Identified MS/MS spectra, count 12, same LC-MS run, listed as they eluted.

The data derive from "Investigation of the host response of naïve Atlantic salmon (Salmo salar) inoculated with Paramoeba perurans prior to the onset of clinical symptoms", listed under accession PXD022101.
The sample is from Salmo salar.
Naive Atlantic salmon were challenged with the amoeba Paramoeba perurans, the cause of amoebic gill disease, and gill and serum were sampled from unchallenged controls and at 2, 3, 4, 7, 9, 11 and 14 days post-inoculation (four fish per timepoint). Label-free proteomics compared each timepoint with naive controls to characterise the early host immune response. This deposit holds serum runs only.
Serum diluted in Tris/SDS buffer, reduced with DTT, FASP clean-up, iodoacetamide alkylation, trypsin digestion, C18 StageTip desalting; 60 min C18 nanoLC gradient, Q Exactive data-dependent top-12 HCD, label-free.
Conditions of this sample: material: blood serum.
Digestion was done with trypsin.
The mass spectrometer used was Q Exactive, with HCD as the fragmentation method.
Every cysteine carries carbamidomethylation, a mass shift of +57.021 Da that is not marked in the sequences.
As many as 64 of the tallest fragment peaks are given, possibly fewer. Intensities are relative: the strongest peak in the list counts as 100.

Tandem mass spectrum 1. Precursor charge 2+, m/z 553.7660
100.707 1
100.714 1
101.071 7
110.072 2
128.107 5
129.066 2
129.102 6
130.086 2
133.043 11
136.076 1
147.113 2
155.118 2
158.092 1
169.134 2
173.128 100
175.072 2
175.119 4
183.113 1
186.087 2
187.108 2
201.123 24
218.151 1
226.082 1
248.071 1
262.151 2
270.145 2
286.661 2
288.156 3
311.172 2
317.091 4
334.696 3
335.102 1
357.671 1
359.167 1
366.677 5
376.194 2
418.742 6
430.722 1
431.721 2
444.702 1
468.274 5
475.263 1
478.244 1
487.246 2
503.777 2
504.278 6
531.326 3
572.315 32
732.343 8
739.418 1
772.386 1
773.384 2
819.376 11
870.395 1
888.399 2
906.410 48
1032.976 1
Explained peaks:
mz,ion
133.043,immonium C(cam)
158.092,y1-NH3
173.128,a2
175.072,SS internal
175.119,y1
183.113,b2-H2O
187.108,VS internal
201.123,b2
248.071,SC internal
262.151,y2
270.145,b3-H2O
286.661,y5²⁺
288.156,b3
311.172,PVN internal
317.091,SSC-H2O internal
335.102,SSC internal
357.671,y6-H2O²⁺
359.167,y3-NH3
366.677,y6²⁺
376.194,y3
444.702,y8-H2O²⁺
475.263,y4
572.315,y5
732.343,y6
819.376,y7
888.399,y8-H2O
906.410,y8
Proposed peptides: {"TVSSCPVNSR": "99%"}
Cleavages seen: 8 of 9

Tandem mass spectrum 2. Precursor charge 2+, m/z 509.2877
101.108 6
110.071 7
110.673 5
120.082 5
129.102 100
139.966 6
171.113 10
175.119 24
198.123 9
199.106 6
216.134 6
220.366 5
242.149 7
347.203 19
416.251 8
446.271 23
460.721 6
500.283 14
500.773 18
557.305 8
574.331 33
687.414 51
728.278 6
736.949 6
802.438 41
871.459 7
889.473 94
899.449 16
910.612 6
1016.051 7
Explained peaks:
mz,ion
101.108,a1
171.113,VA internal
175.119,y1
198.123,b2-H2O
199.106,b2-NH3
216.134,b2
242.149,LQ internal
347.203,y3
446.271,y4
500.283,precursor-H2O²⁺
500.773,precursor-NH3²⁺
557.305,y5-NH3
574.331,y5
687.414,y6
802.438,y7
871.459,y8-H2O
889.473,y8
Proposed peptides: {"KSDLQVATR": "99%"}
Cleavages seen: 7 of 8

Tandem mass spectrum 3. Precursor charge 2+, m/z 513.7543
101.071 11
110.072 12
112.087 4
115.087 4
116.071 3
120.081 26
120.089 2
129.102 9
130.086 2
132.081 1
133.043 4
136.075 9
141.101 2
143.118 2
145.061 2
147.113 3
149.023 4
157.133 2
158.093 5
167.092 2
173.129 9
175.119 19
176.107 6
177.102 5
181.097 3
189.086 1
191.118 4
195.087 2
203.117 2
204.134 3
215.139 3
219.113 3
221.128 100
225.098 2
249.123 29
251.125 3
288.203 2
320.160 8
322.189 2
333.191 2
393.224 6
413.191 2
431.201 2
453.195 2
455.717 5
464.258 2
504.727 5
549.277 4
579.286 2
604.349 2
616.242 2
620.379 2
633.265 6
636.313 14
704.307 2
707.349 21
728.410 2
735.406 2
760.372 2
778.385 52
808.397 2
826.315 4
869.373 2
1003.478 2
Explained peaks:
mz,ion
112.087,immonium R-NH3
120.081,immonium F
133.043,immonium C(cam)
158.093,y1-NH3
175.119,y1
189.086,ST internal
191.118,FA-CO internal
219.113,FA internal
221.128,a2
249.123,b2
288.203,y2
320.160,b3
549.277,y4
636.313,y5
707.349,y6
760.372,y7-H2O
778.385,y7
Proposed peptides: {"TFAASTCIR": "99%"}
Cleavages seen: 6 of 8

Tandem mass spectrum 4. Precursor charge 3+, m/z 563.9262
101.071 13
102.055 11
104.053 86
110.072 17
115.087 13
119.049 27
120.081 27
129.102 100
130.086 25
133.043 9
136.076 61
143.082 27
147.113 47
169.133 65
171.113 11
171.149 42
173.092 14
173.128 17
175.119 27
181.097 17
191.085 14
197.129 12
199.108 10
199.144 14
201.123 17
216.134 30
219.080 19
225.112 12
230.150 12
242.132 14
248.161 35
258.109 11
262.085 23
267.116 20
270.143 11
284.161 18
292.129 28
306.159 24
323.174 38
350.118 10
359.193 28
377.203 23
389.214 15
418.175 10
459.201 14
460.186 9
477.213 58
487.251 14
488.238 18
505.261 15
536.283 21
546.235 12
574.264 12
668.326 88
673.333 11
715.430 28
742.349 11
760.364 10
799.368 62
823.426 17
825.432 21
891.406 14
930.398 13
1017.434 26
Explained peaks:
mz,ion
101.071,immonium Q
102.055,immonium E
104.053,immonium M
129.102,y1-H2O
130.086,y1-NH3
133.043,immonium C(cam)
136.076,immonium Y
147.113,y1
169.133,PV-CO internal
191.085,SM-CO internal
197.129,PV internal
199.108,b2-NH3
216.134,b2
219.080,SM internal
230.150,y2-H2O
248.161,y2
258.109,QE internal
262.085,TC internal
284.161,PVS internal
292.129,YQ internal
350.118,SMM internal
359.193,y3-H2O
377.203,y3
459.201,b4-H2O
460.186,b4-NH3
477.213,b4
487.251,y4-H2O
488.238,y4-NH3
505.261,y4
574.264,b5
668.326,y5
673.333,b6
742.349,b7-H2O
760.364,b7
799.368,y6
891.406,b8
930.398,y7
1017.434,y8
Proposed peptides: {"SKTCPVSMMYQETK": "99%"}
Cleavages seen: 11 of 13

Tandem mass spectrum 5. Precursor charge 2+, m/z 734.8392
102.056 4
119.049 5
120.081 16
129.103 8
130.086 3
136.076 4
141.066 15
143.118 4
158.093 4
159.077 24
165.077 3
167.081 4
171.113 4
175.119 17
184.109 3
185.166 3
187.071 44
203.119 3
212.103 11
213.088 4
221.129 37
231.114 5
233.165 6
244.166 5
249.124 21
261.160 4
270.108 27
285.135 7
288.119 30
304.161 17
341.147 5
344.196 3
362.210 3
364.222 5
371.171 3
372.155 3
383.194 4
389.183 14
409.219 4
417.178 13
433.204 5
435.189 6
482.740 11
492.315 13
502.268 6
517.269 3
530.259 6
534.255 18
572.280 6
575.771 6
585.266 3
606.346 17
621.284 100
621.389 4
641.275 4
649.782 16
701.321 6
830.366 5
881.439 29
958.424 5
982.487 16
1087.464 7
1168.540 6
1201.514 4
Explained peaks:
mz,ion
102.056,immonium E
120.081,immonium F
136.076,immonium Y
143.118,a2
158.093,y1-NH3
171.113,b2
175.119,y1
409.219,y3
572.280,y4
641.275,y10-NH3²⁺
649.782,y10²⁺
701.321,y5
830.366,y6
958.424,y7
1087.464,y8
1201.514,y9
Proposed peptides: {"VAPNEQEEYFSR": "90%"}
Cleavages seen: 9 of 11

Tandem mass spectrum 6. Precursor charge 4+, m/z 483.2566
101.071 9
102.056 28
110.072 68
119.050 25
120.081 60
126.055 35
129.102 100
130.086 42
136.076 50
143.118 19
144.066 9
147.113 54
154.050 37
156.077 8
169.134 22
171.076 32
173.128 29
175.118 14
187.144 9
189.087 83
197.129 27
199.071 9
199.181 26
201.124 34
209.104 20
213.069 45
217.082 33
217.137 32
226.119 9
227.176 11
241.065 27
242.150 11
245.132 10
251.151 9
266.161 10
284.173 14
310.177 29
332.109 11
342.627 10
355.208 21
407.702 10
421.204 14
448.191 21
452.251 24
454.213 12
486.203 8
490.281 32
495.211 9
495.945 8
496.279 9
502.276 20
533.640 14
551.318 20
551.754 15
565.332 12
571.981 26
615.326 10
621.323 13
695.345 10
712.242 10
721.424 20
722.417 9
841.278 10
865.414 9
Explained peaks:
mz,ion
101.071,immonium Q
102.056,immonium E
110.072,immonium H
129.102,y1-H2O
130.086,y1-NH3
136.076,immonium Y
147.113,y1
189.087,a2
199.071,b2-H2O
217.082,b2
310.177,y2
332.109,b3
421.204,y3-NH3
495.945,y12³⁺
496.279,y12³⁺ 13C
533.640,y13³⁺
551.318,y4
571.981,y14³⁺
721.424,y6
Proposed peptides: {"SEDLHRVEDKGLLQYK": "90%"}
Cleavages seen: 7 of 15

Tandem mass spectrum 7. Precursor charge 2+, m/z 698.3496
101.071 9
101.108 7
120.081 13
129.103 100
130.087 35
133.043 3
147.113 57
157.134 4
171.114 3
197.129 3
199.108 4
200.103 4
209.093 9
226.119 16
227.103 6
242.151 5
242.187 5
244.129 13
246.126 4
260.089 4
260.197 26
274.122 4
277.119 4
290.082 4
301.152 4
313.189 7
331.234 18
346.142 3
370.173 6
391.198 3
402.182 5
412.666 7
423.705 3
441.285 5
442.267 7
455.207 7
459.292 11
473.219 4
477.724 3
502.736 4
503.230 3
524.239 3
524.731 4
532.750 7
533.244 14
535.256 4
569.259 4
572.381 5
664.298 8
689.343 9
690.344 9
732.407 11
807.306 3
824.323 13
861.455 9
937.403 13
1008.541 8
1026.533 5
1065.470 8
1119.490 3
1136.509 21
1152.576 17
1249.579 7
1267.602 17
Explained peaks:
mz,ion
101.071,immonium Q
101.108,a1
120.081,immonium F
129.103,y1-H2O
130.087,y1-NH3
133.043,immonium C(cam)
147.113,y1
200.103,QA internal
226.119,b2-H2O
227.103,b2-NH3
242.151,IQ internal
242.187,y2-H2O
244.129,b2
246.126,CI-CO internal
260.089,DGS internal
260.197,y2
274.122,CI internal
277.119,FE internal
290.082,EC internal
301.152,b3
313.189,IQA internal
331.234,y3
370.173,b4-H2O
402.182,CIQ internal
412.666,b7²⁺
441.285,y4-H2O
442.267,y4-NH3
459.292,y4
473.219,CIQA internal
524.239,b9-H2O²⁺
524.731,b9-NH3²⁺
533.244,b9²⁺
535.256,b5
572.381,y5
664.298,b6
689.343,precursor-H2O²⁺
732.407,y6
807.306,b7-NH3
824.323,b7
861.455,y7
937.403,b8
1065.470,b9
1119.490,b10-NH3
1136.509,b10
1152.576,y10
1249.579,b11
1267.602,y11
Proposed peptides: {"KDGSFECIQAIK": "99%"}
Cleavages seen: 10 of 11

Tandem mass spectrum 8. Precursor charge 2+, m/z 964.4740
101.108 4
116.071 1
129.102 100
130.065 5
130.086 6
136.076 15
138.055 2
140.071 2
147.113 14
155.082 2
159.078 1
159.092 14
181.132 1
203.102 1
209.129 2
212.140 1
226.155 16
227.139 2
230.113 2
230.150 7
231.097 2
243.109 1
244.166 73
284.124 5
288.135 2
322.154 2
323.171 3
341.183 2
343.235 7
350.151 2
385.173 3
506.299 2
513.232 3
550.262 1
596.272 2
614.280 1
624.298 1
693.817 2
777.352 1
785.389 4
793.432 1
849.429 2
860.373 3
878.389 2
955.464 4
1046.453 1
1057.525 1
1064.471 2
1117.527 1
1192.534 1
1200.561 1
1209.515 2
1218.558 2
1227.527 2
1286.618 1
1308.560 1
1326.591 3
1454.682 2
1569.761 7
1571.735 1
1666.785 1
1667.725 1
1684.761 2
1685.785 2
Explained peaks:
mz,ion
101.108,immonium K
129.102,y1-H2O
130.086,y1-NH3
136.076,immonium Y
147.113,y1
155.082,PG internal
159.092,immonium W
203.102,a2
212.140,TK-H2O internal
226.155,y2-H2O
227.139,y2-NH3
230.113,TQ internal
230.150,TK internal
231.097,b2
244.166,y2
284.124,PGE internal
288.135,TW internal
322.154,WY-CO internal
341.183,b3-H2O
343.235,y3
350.151,WY internal
385.173,PGET internal
506.299,y4
513.232,PGETQ internal
614.280,PGETQT internal
624.298,b6-H2O
785.389,y13²⁺
793.432,y6
849.429,y14²⁺
955.464,precursor-H2O²⁺
1057.525,y8
1117.527,b10-H2O
1218.558,b11-H2O
1454.682,y12-H2O
1569.761,y13
1666.785,b14-H2O
1684.761,b14
Proposed peptides: {"ETKPGETQTYTWYVPK": "99%"}
Cleavages seen: 8 of 15

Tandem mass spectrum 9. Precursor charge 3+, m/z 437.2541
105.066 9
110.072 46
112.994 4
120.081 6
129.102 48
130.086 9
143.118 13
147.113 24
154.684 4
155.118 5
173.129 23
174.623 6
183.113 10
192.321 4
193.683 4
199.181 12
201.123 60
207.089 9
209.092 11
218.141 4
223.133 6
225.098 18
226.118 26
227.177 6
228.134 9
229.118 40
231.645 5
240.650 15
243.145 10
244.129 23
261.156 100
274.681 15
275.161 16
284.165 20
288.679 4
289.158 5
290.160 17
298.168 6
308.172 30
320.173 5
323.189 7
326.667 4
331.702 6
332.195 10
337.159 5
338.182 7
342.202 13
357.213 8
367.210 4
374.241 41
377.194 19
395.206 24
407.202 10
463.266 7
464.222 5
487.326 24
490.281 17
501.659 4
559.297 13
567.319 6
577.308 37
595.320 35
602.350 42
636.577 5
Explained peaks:
mz,ion
110.072,immonium H
129.102,y1-H2O
130.086,y1-NH3
143.118,a2
147.113,y1
173.129,SI-CO internal
183.113,SI-H2O internal
199.181,LI-CO internal
201.123,SI internal
207.089,HS-H2O internal
225.098,HS internal
227.177,LI internal
228.134,IN internal
229.118,ID internal
243.145,y2-H2O
244.129,y2-NH3
261.156,y2
289.158,b6-H2O²⁺
290.160,b3-H2O
308.172,b3
320.173,IHS-H2O internal
338.182,IHS internal
342.202,IDL internal
357.213,y3-NH3
367.210,a4
374.241,y3
377.194,b4-H2O
395.206,b4
487.326,y4
490.281,b5-H2O
577.308,b6-H2O
595.320,b6
602.350,y5
Proposed peptides: {"GIHSISIDLINK": "99%"}
Cleavages seen: 8 of 11

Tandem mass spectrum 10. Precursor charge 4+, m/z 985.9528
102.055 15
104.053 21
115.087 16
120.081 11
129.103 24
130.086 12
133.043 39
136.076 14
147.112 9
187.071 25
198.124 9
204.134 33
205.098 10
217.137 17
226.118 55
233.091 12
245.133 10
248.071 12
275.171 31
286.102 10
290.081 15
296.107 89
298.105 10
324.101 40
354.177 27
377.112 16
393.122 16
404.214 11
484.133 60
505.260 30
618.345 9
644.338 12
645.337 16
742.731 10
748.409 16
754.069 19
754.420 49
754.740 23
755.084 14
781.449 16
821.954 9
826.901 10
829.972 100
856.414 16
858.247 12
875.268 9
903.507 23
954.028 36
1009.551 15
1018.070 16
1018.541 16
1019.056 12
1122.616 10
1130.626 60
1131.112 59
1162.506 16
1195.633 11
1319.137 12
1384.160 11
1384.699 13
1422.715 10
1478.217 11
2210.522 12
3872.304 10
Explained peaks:
mz,ion
102.055,immonium E
104.053,immonium M
120.081,immonium F
129.103,y1-H2O
130.086,y1-NH3
133.043,a1
136.076,immonium Y
147.112,y1
187.071,GE internal
198.124,PQ-CO internal
204.134,y2
226.118,PQ internal
248.071,SC internal
275.171,y3
290.081,CE internal
296.107,a2
324.101,b2
354.177,PQQ internal
377.112,SCE internal
404.214,y4
484.133,b3
505.260,y5
618.345,y6
754.069,y21³⁺
781.449,y15²⁺
829.972,y16²⁺
858.247,b7-NH3
875.268,b7
903.507,y17²⁺
954.028,y18²⁺
1009.551,y19-NH3²⁺
1018.070,y19²⁺
1130.626,y21²⁺
Proposed peptides: {"CYCYGNGIGEMSCEPQQTFPGGHRPVQVIITEAGK": "90%"}
Cleavages seen: 15 of 34

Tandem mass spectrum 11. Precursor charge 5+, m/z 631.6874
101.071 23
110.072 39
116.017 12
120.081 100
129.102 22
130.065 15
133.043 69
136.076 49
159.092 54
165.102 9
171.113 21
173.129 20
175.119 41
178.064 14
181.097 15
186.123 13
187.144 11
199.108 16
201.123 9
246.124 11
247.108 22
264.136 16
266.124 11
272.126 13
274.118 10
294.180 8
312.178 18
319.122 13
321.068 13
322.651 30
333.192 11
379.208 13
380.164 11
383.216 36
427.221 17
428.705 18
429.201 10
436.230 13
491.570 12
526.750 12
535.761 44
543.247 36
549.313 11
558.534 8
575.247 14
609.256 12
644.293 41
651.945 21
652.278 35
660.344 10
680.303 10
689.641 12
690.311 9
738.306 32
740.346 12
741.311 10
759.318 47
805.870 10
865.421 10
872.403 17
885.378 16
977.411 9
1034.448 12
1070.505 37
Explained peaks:
mz,ion
101.071,a1
110.072,immonium H
120.081,immonium F
133.043,immonium C(cam)
136.076,immonium Y
159.092,immonium W
171.113,GL internal
175.119,y1
181.097,PT-H2O internal
186.123,GK internal
199.108,PT internal
264.136,a2
266.124,HQ internal
272.126,y4²⁺
274.118,b2-H2O
312.178,y2
321.068,CC internal
322.651,y5²⁺
379.208,LHQ internal
380.164,y6²⁺
383.216,y3
427.221,PTLD internal
436.230,QGLH internal
526.750,y9-H2O²⁺
535.761,y9²⁺
543.247,y4
575.247,b5-NH3
644.293,y5
738.306,b6-NH3
741.311,y6-H2O
759.318,y6
865.421,y15-NH3²⁺
872.403,y7
885.378,b7-NH3
977.411,b15-H2O²⁺
1034.448,b16-NH3²⁺
1070.505,y9
Proposed peptides: {"QYGKDYFCCWQGLHQIPTLDTCAHR": "90%"}
Cleavages seen: 8 of 24

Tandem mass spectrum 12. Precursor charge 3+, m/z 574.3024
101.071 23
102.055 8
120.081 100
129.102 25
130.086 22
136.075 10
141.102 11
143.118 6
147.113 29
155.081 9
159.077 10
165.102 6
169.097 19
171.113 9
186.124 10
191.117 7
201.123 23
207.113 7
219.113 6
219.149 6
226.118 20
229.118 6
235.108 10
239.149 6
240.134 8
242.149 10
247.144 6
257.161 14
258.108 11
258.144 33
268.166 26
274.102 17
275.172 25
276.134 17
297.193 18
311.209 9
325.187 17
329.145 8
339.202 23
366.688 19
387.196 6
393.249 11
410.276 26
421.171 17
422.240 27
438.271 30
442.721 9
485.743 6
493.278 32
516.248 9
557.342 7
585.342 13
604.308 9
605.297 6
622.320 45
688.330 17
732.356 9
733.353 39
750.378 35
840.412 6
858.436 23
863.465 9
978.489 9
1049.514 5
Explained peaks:
mz,ion
101.071,immonium Q
102.055,immonium E
120.081,immonium F
129.102,y1-H2O
130.086,y1-NH3
141.102,PA-CO internal
143.118,a2
147.113,y1
155.081,GP internal
159.077,SA internal
169.097,PA internal
171.113,b2
191.117,AF-CO internal
201.123,DI-CO internal
207.113,FS-CO internal
219.113,AF internal
226.118,GPA internal
229.118,DI internal
235.108,FS internal
242.149,IQ internal
247.144,y4²⁺
257.161,y2-H2O
258.108,QE internal
258.144,y2-NH3
268.166,b3
274.102,SAD internal
275.172,y2
276.134,FQ internal
311.209,a4
325.187,GPAV internal
329.145,QEA internal
339.202,b4
366.688,y6-H2O²⁺
410.276,a5
421.171,FSAD internal
422.240,y3
438.271,b5
493.278,y4
557.342,a6
585.342,b6
604.308,y5-H2O
605.297,y5-NH3
622.320,y5
733.353,y6-NH3
750.378,y6
858.436,b9
863.465,y7
978.489,y8
Proposed peptides: {"LGPAVFSADIQEAFQK": "99%"}
Cleavages seen: 13 of 15